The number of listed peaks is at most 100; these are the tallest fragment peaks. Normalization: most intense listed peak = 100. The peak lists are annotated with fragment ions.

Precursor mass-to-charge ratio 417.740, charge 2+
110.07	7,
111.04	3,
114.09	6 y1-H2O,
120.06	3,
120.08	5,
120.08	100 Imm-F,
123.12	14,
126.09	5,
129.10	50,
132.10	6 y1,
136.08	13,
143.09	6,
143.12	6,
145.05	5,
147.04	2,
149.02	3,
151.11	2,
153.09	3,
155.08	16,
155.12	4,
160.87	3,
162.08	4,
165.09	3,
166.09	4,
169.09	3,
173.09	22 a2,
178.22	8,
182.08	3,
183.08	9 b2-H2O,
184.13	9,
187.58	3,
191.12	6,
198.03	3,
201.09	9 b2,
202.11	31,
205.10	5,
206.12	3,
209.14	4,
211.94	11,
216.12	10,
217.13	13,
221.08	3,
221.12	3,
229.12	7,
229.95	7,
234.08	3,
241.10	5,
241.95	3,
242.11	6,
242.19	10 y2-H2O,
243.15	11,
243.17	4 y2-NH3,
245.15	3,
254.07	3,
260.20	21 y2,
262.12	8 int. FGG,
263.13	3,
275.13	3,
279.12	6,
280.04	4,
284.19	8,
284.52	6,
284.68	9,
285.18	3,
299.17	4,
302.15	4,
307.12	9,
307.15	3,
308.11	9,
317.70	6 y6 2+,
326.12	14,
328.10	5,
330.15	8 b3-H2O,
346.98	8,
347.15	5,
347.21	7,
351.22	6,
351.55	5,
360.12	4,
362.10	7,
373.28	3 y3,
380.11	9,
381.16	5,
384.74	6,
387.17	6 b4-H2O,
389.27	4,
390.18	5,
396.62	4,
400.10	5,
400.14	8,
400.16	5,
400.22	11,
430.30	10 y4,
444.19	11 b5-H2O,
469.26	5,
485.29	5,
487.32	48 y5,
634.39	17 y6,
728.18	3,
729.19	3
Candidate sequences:
  EAFGGLKL: 0.99
Elemental formula: C39H63N9O11; Theoretical neutral mass: 833.4647 Da; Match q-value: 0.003; Taxon: Homo sapiens

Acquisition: The biological source of the sample is Homo sapiens. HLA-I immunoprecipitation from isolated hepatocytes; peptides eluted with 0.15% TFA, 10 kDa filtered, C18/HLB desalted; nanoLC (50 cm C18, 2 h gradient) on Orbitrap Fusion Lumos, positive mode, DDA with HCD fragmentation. Experimental condition: extract: HLA-I bound peptides (immunoprecipitation). The analysis was done without digesting the sample with a protease. The measurements used Orbitrap Fusion Lumos as the mass spectrometer and HCD for fragmentation.